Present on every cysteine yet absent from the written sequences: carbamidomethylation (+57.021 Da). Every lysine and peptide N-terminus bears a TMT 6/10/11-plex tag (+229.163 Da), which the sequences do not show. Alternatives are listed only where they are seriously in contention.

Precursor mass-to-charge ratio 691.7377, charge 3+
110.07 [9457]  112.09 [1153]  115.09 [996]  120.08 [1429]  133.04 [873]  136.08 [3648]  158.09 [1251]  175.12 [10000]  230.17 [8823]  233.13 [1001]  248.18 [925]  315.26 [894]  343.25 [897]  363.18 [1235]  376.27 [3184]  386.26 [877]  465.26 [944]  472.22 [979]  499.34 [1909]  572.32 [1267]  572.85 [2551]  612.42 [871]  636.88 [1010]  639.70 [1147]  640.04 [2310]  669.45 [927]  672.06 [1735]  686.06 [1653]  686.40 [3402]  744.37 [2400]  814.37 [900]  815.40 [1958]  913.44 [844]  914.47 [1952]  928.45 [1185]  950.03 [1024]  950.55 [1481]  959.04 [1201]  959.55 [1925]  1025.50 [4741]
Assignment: IKETVDQVEELRR
Estimated probability: 0.90
PTMs: only the fixed ones | Mass error: -4.0 ppm | Share of listed intensity explained: 37% | Source protein: Cytoplasmic dynein 1 heavy chain 1 (Dync1h1, Q9JHU4) | Location: 3206-3218 | Measured neutral mass: 2072.191 Da | Order not shown by the fragments: K2-D6, V8-R12
Assigned peaks:
immonium R-NH3 112.09
y1-NH3 158.09
y1 175.12
whole tag 230.17
a1 315.26
b1 343.25
y7++ 465.26
b6++ 572.85
b7++ 636.88
precursor-NH3+++ 686.06
precursor-NH3+++ isotope 686.40

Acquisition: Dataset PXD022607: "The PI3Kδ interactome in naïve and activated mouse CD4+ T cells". The sample analysed here came from Mus musculus. Recorded for this sample: material: CD4+ T cell blasts; extract: streptavidin affinity purification; mixed: p110δ-AviTag vs control pull-down, unstimulated vs TCR-stimulated. Digestion was done with trypsin. Measured on Q Exactive Plus (HCD).